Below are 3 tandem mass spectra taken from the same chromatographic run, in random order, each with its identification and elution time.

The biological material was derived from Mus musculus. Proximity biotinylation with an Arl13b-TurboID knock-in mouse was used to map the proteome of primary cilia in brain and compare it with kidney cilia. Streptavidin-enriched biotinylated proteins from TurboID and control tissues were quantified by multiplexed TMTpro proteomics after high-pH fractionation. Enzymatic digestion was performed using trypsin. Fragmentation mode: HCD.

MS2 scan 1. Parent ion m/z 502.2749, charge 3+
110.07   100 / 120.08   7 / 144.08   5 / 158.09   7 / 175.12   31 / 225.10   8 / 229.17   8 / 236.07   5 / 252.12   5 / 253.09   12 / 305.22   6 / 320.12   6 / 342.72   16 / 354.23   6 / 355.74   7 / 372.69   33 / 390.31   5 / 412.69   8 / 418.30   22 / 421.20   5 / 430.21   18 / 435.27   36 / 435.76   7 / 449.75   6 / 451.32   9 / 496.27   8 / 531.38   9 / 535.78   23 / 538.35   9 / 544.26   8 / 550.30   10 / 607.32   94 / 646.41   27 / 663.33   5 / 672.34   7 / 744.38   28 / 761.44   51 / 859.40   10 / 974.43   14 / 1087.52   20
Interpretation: [+304.2071]-LLDDHGDFIR
Conf.: 99%
Peak labels: 175.12 [y1] | 435.27 [y3] | 550.30 [y4] | 607.32 [y5] | 744.38 [y6] | 372.69 [y6^2+] | 859.40 [y7] | 430.21 [y7^2+] | 974.43 [y8] | 1087.52 [y9] | 544.26 [y9^2+] | 418.30 [b1] | 531.38 [b2] | 646.41 [b3] | 761.44 [b4] | 449.75 [b5^2+] | 535.78 [b7^2+] | 158.09 [y1-NH3] | 421.20 [y7-H2O^2+] | 390.31 [a1] | 496.27 [prec-H2O^3+] | 225.10 [internal-DH-CO] | 253.09 [internal-DH] | 320.12 [internal-GDF] | 110.07 [imm H] | 120.08 [imm F] | 305.22 [tag ion]
RT: 38.5 min

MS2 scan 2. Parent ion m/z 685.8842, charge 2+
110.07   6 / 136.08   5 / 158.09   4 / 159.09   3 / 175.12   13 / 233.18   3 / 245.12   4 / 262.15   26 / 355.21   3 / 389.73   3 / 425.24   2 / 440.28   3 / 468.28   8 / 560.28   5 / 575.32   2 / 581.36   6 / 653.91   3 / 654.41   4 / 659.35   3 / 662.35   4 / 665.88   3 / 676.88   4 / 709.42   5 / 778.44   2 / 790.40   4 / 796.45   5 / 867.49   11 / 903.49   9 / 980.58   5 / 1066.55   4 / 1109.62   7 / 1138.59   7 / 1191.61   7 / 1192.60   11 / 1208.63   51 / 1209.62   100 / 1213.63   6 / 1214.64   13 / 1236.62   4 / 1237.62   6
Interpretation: [+304.2071]-YLQSAIESR
Conf.: 99%
Peak labels: 175.12 [y1] | 262.15 [y2] | 575.32 [y5] | 662.35 [y6] | 790.40 [y7] | 903.49 [y8] | 468.28 [b1] | 581.36 [b2] | 709.42 [b3] | 796.45 [b4] | 867.49 [b5] | 980.58 [b6] | 1109.62 [b7] | 158.09 [y1-NH3] | 245.12 [y2-NH3] | 778.44 [b4-H2O] | 440.28 [a1] | 676.88 [prec-H2O^2+] | 136.08 [imm Y]
RT: 28.5 min

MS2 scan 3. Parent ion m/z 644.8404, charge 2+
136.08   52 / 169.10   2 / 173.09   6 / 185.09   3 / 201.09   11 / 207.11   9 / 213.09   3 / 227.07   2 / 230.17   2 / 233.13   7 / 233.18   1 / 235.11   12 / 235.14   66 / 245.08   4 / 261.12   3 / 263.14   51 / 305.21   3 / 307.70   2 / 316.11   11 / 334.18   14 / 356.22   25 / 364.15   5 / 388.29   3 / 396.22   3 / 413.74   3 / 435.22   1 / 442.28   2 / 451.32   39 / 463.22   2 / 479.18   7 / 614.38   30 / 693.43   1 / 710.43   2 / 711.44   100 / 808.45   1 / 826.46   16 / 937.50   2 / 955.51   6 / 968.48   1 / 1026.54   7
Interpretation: VYAEDPYK[+304.2071]
Conf.: 99%
Peak labels: 451.32 [y1] | 614.38 [y2] | 711.44 [y3] | 826.46 [y4] | 413.74 [y4^2+] | 955.51 [y5] | 1026.54 [y6] | 263.14 [b2] | 334.18 [b3] | 463.22 [b4] | 693.43 [y3-H2O] | 808.45 [y4-H2O] | 937.50 [y5-H2O] | 235.14 [a2] | 435.22 [a4] | 173.09 [internal-AE-CO] | 185.09 [internal-DP-CO] | 201.09 [internal-AE] | 207.11 [internal-YA-CO] | 213.09 [internal-DP] | 227.07 [internal-ED-H2O] | 233.13 [internal-PY-CO] | 235.11 [internal-YA] | 245.08 [internal-ED] | 261.12 [internal-PY] | 316.11 [internal-AED] | 364.15 [internal-YAE] | 479.18 [internal-YAED] | 136.08 [imm Y] | 305.21 [tag ion]
RT: 14.6 min